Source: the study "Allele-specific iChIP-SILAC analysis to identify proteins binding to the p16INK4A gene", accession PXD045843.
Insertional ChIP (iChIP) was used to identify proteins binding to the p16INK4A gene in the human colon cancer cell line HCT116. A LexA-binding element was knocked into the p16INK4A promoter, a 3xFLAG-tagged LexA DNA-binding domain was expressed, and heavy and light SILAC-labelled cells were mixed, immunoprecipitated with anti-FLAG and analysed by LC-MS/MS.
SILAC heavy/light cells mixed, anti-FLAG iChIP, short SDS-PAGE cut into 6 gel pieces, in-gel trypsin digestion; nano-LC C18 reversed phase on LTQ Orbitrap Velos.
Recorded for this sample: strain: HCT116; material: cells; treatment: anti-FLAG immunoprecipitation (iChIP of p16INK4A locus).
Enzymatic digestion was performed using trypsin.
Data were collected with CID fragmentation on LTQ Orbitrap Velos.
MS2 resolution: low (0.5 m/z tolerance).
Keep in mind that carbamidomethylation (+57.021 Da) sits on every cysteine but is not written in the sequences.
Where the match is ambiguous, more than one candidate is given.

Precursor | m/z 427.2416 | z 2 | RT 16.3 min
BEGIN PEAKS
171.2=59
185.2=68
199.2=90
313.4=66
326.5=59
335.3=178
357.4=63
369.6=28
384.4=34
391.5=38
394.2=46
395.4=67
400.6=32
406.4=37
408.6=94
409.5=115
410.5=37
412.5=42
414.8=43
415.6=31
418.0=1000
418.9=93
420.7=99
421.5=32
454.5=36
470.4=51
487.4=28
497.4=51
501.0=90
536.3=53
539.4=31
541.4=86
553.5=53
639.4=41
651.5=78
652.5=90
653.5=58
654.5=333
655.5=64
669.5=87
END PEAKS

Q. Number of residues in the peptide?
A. The peptide is 7 residues long.

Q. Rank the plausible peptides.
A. IAQEVQR(+10) [near certain]

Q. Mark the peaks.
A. 418.0 is prec-H2O²⁺; 335.3 is y5²⁺; 652.5 is b6-NH3 or y5-NH3; 669.5 is y5 or b6; 541.4 is y4 or b5; 395.4 is y3-NH3

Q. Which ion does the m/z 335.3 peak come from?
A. m/z 335.3 is identified as y5²⁺, representing the last 5 residues (QEVQR), charge 2+.

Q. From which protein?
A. Negative elongation factor C/D (NELFCD, Q8IXH7), residues 261 to 267.

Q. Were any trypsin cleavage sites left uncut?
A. No missed sites.

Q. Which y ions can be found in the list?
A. y5.